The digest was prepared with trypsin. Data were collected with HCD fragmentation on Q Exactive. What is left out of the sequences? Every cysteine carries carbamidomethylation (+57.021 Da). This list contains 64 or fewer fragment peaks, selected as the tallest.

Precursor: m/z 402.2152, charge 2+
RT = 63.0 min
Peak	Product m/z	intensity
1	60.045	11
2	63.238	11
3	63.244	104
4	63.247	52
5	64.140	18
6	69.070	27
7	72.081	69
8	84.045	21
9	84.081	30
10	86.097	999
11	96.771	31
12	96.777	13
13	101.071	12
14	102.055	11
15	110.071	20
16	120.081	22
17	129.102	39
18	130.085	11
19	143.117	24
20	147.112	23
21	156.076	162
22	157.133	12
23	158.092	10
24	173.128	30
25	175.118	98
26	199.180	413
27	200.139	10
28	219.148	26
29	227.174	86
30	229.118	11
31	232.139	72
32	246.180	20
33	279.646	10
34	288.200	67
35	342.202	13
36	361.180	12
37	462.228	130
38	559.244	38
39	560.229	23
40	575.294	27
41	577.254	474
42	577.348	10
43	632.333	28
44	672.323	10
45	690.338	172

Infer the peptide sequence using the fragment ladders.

The precursor appears at m/z 402.2152 with charge 2+; its neutral mass is 802.416 Da.

y ladder from the C-terminus, baseline water + proton = 19.018:
y1 175.118: +156.100 = R
y2 232.139: +57.021 = G
y3 361.180: +129.041 = E
y4 462.228: +101.048 = T
y5 577.254: +115.026 = D
y6 690.338: +113.084 = L/I
Final y -> MH+: 113.09 = L/I

Here is the b series, read from the N-terminus and starting from a proton (1.007):
b2 227.174: +226.167 = possibly L/I + L/I
b3 342.202: +115.028 = D

The peptide ILDTEGR is the match, with a theoretical mass of 802.418 Da. The steps do not tell L from I, so the letters chosen there are not shown by the ladders.

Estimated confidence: 99%
Ions assigned: 175.118 y(1); 232.139 y(2); 361.180 y(3); 462.228 y(4); 577.254 y(5); 690.338 y(6); 227.174 b(2); 342.202 b(3); 158.092 y(1)-NH3; 559.244 y(5)-H2O; 560.229 y(5)-NH3; 672.323 y(6)-H2O; 199.180 a(2); 229.118 LD internal; 84.045 E-H2O immonium; 86.097 L/I immonium; 102.055 E immonium